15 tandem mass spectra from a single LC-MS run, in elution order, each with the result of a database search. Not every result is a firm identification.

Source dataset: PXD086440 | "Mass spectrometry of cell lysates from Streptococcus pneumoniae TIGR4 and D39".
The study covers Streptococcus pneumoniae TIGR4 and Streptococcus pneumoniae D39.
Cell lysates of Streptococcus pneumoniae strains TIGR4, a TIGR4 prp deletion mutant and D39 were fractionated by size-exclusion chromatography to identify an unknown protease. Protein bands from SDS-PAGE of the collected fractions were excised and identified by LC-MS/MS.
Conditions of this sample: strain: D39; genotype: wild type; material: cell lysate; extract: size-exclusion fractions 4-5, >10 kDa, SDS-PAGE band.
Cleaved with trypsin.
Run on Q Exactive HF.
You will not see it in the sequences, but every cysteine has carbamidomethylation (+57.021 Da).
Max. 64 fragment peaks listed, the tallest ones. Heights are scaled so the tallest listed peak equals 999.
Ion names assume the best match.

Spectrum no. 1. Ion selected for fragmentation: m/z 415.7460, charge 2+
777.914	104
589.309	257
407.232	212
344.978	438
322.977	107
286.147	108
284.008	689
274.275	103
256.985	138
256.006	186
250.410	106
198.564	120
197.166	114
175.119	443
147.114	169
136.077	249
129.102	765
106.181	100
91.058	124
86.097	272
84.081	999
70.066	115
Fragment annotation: y1 +R at 175.119 | y5 at 589.309 | y5-H2O++ at 286.147 | precursor-NH3++ at 407.232 | immonium K-NH3 at 84.081 | immonium L/I at 86.097
Assignment: KLNQATR [0.85]; else none of these [0.15]
Observed mass: 829.477 Da | Residues the ladder does not order: K1-L2, N3-T6

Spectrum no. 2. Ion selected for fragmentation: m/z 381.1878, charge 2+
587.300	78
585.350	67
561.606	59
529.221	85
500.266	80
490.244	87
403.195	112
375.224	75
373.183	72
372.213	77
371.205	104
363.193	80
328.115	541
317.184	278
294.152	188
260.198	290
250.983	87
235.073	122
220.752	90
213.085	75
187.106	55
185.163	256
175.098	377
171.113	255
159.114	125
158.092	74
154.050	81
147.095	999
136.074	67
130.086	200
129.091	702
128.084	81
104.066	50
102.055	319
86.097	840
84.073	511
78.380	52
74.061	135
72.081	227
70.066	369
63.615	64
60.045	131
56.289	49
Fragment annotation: y2 +IK at 260.198 | y3 +D at 375.224 | y4 +D at 490.244 | y5 +P at 587.300 | y5++ at 294.152 | y1-NH3 at 130.086 | a1 at 60.045 | internal PDD at 328.115 | immonium P at 70.066 | immonium L/I at 86.097
Assignment: SSPDDIK [0.99]
Observed mass: 760.361 Da | Residues the ladder does not order: I6-K7

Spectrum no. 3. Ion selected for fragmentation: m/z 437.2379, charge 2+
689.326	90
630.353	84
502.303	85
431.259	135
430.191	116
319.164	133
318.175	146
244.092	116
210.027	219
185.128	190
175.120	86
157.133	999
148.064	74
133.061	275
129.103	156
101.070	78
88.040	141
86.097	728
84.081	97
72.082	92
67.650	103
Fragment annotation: y3 +GDK at 319.164 | b2 +AI at 185.128 | y1-H2O at 129.103 | y4-NH3 at 430.191 | a2 at 157.133 | immonium K-NH3 at 84.081 | immonium L/I at 86.097 | immonium D at 88.040 | immonium Q at 101.070
Assignment: AILEQGDK [0.75]; else AIIEQGDK [0.10]; else none of these [0.15]
The sequence fits with Ile and with Leu.
Observed mass: 872.461 Da

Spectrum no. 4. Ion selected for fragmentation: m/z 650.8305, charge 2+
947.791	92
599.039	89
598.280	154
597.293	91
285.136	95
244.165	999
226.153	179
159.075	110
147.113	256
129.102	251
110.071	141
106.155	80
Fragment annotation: y1 +K at 147.113 | y2 +P at 244.165 | b2 +TG at 159.075 | b6 at 597.293 | y1-H2O at 129.102 | y2-H2O at 226.153 | internal HF at 285.136 | immonium H at 110.071
Assignment: TGTTVHFTPDPK [0.90]
Observed mass: 1299.646 Da | Residues the ladder does not order: T1-G2, T3-H6, F7-D10

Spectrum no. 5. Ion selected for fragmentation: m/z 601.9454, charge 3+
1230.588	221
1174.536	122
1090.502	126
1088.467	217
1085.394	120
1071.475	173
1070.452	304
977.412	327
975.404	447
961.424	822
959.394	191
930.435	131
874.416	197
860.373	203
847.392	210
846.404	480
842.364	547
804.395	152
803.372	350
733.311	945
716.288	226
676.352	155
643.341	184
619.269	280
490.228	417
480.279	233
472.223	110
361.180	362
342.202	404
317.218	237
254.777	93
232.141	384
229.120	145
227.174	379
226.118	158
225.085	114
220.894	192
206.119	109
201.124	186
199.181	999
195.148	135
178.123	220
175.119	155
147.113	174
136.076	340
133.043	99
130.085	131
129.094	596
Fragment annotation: y1 +K at 147.113 | y3 +GL at 317.218 | y4 +Y at 480.279 | y5 +Y at 643.341 | y6 +C at 803.372 | y7 +A at 874.416 | y11 at 1230.588 | b10 at 930.435 | y1-NH3 at 130.085 | immonium C(cam) at 133.043 | immonium Y at 136.076
Assignment: GASDDKGPTTACYYGLK [0.90]
Observed mass: 1802.814 Da | Residues the ladder does not order: G1-K6, G7-T10, G15-L16

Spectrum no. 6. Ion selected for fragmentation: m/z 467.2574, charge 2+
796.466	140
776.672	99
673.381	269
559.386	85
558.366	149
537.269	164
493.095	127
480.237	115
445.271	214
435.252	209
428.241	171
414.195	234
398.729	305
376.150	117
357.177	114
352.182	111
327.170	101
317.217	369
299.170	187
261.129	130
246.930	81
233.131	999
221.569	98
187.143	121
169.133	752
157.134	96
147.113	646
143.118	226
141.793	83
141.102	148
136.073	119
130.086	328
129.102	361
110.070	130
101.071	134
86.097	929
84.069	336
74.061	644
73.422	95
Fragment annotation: y1 +K at 147.113 | y3 +GI at 317.217 | y4 +Q at 445.271 | y5 +I at 558.366 | y6 +D at 673.381 | b2 +M(ox)I at 261.129 | b3 +D at 376.150 | y1-H2O at 129.102 | y1-NH3 at 130.086 | a2 at 233.131 | internal IQG at 299.170 | internal DIQ at 357.177 | internal DIQG at 414.195 | immonium L/I at 86.097 | immonium Q at 101.071
Assignment: M(ox)IDIQGIK [0.99]
Observed mass: 932.500 Da | Residues the ladder does not order: M1-I2, G6-I7

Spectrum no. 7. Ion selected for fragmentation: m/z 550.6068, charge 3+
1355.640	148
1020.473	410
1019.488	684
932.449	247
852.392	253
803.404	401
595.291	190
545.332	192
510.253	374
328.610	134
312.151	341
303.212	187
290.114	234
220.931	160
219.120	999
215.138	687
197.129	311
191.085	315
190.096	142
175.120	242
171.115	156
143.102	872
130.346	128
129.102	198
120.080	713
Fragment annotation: y1 +R at 175.120 | y2 +K at 303.212 | y4 +LE at 545.332 | y7 +EEE at 932.449 | y8 +S at 1019.488 | y8++ at 510.253 | b3-H2O at 312.151 | a2 at 215.138 | internal SMA at 290.114
Assignment: EISMAVSEEELEKR [0.90]
Observed mass: 1648.799 Da | Residues the ladder does not order: E1-V6, L11-E12

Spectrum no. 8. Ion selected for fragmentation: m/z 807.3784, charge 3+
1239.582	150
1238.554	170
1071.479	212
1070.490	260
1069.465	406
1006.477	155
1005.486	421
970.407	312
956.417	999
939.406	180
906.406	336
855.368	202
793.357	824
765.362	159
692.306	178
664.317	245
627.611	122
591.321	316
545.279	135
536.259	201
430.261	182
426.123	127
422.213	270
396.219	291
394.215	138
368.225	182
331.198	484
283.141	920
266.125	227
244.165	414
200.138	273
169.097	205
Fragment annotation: y2 +PK at 244.165 | y3 +S at 331.198 | y4 +V at 430.261 | y8 at 970.407 | b2 +HQ at 266.125 | b4 +GV at 422.213 | b5 +N at 536.259 | b6 +Q at 664.317 | b7 +E at 793.357 | b8 +Y at 956.417 | b11 +PAN at 1238.554 | y9-CH4SO at 1005.486 | b8-NH3 at 939.406 | a7 at 765.362 | internal PA at 169.097 | internal PAN at 283.141
Assignment: HQGVNQEYPANIVDYM(ox)DVSPK [0.99]
Observed mass: 2419.113 Da | Residues the ladder does not order: H1-Q2, G3-V4, P9-N11, I12-V13, D14-D17, P20-K21

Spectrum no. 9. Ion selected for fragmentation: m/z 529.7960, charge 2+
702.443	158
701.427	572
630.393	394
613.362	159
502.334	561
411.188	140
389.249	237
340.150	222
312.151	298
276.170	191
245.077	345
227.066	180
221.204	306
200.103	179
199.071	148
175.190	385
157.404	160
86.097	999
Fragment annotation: y2 +TR at 276.170 | y3 +L at 389.249 | y4 +L at 502.334 | y5 +Q at 630.393 | y6 +A at 701.427 | b2 +ED at 245.077 | y5-NH3 at 613.362 | b2-H2O at 227.066 | b3-H2O at 340.150 | b4-H2O at 411.188 | internal AQ at 200.103 | immonium L/I at 86.097
Assignment: EDIAQLLTR [0.99]
Observed mass: 1057.577 Da | Residues the ladder does not order: E1-D2, T8-R9

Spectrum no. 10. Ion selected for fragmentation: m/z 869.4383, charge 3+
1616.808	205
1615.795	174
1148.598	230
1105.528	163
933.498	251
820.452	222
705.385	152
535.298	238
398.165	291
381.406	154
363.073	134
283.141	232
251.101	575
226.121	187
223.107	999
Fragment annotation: y5 at 535.298 | y8 +DAV at 820.452 | y9 +L at 933.498 | y11 +SQ at 1148.598 | b2 +SY at 251.101 | b3 +F at 398.165 | a2 at 223.107
Assignment: SYFYSTNKPQEISQLDAVSTLSK [0.60]; else none of these [0.40]
Observed mass: 2605.293 Da

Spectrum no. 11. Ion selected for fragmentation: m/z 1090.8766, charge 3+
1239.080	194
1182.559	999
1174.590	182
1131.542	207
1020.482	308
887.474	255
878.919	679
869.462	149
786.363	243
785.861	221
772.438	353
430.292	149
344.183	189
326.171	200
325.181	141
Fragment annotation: y3 +VRR at 430.292 | y6 +NVE at 772.438 | y7 +D at 887.474 | y9 +ED at 1131.542 | y14++ at 785.861 | y16++ +SV at 878.919 | y19++ +PAD at 1020.482 | y22++ +PNI at 1182.559 | b3 +LTE at 344.183 | y7-H2O at 869.462 | b3-H2O at 326.171 | y14++ isotope at 786.363
Assignment: LTEFTTTLPNIPADSVPVGADEDDNVEVRR [0.90]
Observed mass: 3269.608 Da | Residues the ladder does not order: L1-E3, F4-L8, P9-I11, P12-D14, S15-V16, P17-D21, E22-D23, N25-E27, V28-R30

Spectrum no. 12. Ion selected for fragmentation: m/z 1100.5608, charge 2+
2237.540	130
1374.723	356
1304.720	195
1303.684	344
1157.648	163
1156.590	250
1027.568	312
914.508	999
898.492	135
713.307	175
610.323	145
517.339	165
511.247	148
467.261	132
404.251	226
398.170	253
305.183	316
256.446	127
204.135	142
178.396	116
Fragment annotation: y2 +GK at 204.135 | y3 +T at 305.183 | y4 +V at 404.251 | y5 +I at 517.339 | y9 at 914.508 | y10 +L at 1027.568 | y12 +FE at 1303.684 | y13 +A at 1374.723 | b8 at 713.307 | internal PNGE at 398.170 | internal PNGEIV at 610.323
Assignment: AEETGGPALAFELPNGEIVTGK [0.90]
Observed mass: 2199.107 Da | Residues the ladder does not order: A1-A8, F11-E12, P14-E17, G21-K22

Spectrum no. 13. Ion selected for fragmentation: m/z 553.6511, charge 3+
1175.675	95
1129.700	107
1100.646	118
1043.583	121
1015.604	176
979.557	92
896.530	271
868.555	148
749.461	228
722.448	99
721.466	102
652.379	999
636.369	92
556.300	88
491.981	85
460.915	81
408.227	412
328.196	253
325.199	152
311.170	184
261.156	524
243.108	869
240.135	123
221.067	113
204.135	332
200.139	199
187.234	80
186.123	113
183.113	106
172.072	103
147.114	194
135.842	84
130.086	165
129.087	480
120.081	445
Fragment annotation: y1 +K at 147.114 | y2 +G at 204.135 | y3 +G at 261.156 | y4 +F at 408.227 | y9 at 979.557 | y12++ +PAR at 652.379 | b3 +AGN at 243.108 | y1-NH3 at 130.086 | y2-H2O at 186.123 | internal GN at 172.072 | internal PAR at 325.199 | immonium F at 120.081
Assignment: AGNIPARPITIFFGGK [0.90]
Observed mass: 1657.931 Da | Residues the ladder does not order: A1-N3, P5-R7, P8-F12

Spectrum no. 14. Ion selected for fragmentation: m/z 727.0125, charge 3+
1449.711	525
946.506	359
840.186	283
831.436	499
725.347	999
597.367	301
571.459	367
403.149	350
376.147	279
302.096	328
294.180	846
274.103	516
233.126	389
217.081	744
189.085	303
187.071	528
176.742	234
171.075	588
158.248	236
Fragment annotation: y2 +FK at 294.180 | y7 at 831.436 | y12 at 1449.711 | y12++ at 725.347 | b2 +TD at 217.081 | b3 +G at 274.103 | b4 +E at 403.149 | a2 at 189.085 | internal GE at 187.071 | internal DGE at 302.096 | internal DPY at 376.147
Assignment: TDGEIVDPYDKDFSGFVFK [0.90]
Observed mass: 2178.016 Da | Residues the ladder does not order: T1-D2, I5-D7, P8-D12, F13-V17, F18-K19

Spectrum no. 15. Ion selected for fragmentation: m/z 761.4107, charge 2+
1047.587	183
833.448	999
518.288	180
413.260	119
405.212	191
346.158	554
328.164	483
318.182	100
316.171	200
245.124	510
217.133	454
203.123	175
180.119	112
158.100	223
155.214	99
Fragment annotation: y3 +GNK at 318.182 | y4 +S at 405.212 | y5 +L at 518.288 | y8 +PFA at 833.448 | y10 +TI at 1047.587 | b3 +MVP at 328.164 | a2 at 203.123
Assignment: MVPFTIPFALSGNK [0.90]
Observed mass: 1520.807 Da | Residues the ladder does not order: M1-P3, T5-I6, P7-A9, G12-K14